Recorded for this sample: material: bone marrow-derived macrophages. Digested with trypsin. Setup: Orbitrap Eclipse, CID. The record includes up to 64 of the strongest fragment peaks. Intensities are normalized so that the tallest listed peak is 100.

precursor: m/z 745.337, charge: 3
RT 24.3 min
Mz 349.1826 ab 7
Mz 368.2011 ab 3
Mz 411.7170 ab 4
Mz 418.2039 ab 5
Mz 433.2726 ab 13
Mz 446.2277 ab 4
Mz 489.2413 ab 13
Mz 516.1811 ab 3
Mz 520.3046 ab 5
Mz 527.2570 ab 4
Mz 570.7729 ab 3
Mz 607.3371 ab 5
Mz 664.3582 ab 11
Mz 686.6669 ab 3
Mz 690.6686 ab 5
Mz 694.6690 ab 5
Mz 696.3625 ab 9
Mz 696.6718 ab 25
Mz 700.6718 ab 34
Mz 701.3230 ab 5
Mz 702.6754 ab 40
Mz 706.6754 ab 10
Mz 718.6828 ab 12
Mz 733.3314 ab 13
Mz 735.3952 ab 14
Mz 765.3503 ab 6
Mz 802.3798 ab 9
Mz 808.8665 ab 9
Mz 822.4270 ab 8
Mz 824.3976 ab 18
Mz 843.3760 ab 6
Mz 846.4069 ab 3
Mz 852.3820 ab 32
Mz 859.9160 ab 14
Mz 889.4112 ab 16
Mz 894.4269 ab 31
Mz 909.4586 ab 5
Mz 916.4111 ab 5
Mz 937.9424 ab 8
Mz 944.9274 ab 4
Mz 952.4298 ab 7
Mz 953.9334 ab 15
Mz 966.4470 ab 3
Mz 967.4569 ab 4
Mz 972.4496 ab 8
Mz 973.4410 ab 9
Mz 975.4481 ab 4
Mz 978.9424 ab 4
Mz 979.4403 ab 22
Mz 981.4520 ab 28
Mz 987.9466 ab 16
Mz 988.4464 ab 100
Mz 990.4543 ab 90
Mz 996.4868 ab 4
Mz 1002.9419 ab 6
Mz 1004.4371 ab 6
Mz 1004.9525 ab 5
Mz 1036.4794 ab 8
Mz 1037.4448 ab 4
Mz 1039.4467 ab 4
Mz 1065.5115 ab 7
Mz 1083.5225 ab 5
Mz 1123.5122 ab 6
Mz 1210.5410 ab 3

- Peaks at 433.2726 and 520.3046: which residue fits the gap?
  Here the gap is 87.0320, a match for serine (S) with its residue mass of 87.0320.

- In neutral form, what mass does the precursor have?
  M = (m/z − 1.00728) × 3 = 2232.989 Da.

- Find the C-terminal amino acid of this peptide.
  R, that is, arginine.

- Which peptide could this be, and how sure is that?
  (+304.21)-QSSGASSSSFSSSRAS(+79.97)SSR
Assignment confidence: probable, 85%
Other candidates: (+304.21)-QSSGASSSSFSSSRASSS(+79.97)R, outside chance, 5%; (+304.21)-QSSGASSSSFSSSRASS(+79.97)SR, outside chance, 5%
Too few site-determining ions to place the modification firmly.

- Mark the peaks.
  y3 = 349.1826; y4 = 516.1811; b1 = 433.2726; b2 = 520.3046; b3 = 607.3371; b4 = 664.3582; b5 = 735.3952; b6 = 822.4270; b7 = 909.4586; b8 = 996.4868; b9 = 1083.5225; b14(2+) = 824.3976; b15(2+) = 859.9160; y4-98 = 418.2039; y5-98 = 489.2413; y10-98(2+) = 527.2570; y11-98(2+) = 570.7729; y14-98(2+) = 701.3230; y16-98(2+) = 765.3503; y17-98(2+) = 808.8665; y18-98(2+) = 852.3820; b9-18 = 1065.5115; b16-98(2+) = 894.4269; b17-98(2+) = 937.9424; b18-98(2+) = 981.4520

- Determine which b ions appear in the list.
  b1, b2, b3, b4, b5, b6, b7, b8, b9, b14 and b15.

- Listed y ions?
  y3 and y4.